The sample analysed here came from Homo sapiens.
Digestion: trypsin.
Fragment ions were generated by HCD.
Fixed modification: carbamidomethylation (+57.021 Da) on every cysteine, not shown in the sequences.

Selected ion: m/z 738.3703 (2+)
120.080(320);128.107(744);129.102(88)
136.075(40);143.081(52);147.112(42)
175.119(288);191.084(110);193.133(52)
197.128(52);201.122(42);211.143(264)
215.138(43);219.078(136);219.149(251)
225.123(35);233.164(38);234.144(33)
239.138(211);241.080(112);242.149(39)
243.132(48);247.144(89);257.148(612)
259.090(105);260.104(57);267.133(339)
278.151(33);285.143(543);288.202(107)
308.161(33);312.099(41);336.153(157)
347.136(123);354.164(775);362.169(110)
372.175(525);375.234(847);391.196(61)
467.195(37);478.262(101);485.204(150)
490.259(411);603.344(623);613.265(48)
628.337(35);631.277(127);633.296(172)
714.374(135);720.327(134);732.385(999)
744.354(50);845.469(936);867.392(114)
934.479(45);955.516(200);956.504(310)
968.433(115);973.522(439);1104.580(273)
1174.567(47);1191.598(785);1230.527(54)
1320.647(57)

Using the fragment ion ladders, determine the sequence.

For precursor m/z 738.3703 and charge 2+: neutral mass 1474.726 Da.

y series, C-terminal residue first, counted from water plus a proton (19.018):
y1 175.119: +156.101 = R
y2 288.202: +113.083 = L/I
y3 375.234: +87.032 = S
y4 490.259: +115.025 = D
y5 603.344: +113.085 = L/I
y6 732.385: +129.041 = E
y7 845.469: +113.084 = L/I
y8 973.522: +128.053 = Q
y10 1191.598: +218.076 = a gap (could be A + M(+15.99), or M + S, in either order)
y11 1320.647: +129.049 = E
MH+ minus the last y ion: 155.09 = L/I with the terminal +42.01

The b ions, taken from the N-terminus, build up from a proton (1.007):
b2 285.143: +284.136 = a gap (could be F + H, in either order)
b3 372.175: +87.032 = S
b5 631.277: +259.102 = a gap (could be C(+57.02) + V, or M + Q, in either order)
b6 744.354: +113.077 = L/I

The complement of y 973.522 lies 131.04 from b 372.175: M

The matched peptide reads (ac)-LESMQLELDSLR and has a calculated mass of 1474.734 Da. These steps cannot tell L from I.

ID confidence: 99%
Assigned peaks: y6 at 732.385 | y7 at 845.469 | y3 at 375.234 | y10 at 1191.598 | b3-H2O at 354.164 | a1 at 128.107 | y5 at 603.344 | a2 at 257.148 | b2 at 285.143 | b3 at 372.175 | y8 at 973.522 | y4 at 490.259 | b2-H2O at 267.133 | y8-NH3 at 956.504 | y1 at 175.119 | y8-H2O at 955.516 | b4-H2O at 485.204 | internal-SM at 219.078 | y6-H2O at 714.374 | b5 at 631.277 | internal-SMQ at 347.136 | internal-SM-CO at 191.084 | y2 at 288.202 | y8-H2O(2+) at 478.262 | internal-MQ at 260.104 | y11 at 1320.647 | b6 at 744.354 | b5-H2O at 613.265 | internal-LE at 243.132 | y10-NH3 at 1174.567 | internal-LE-CO at 215.138 | internal-SL at 201.122 | internal-QL at 242.149 | internal-LE-H2O at 225.123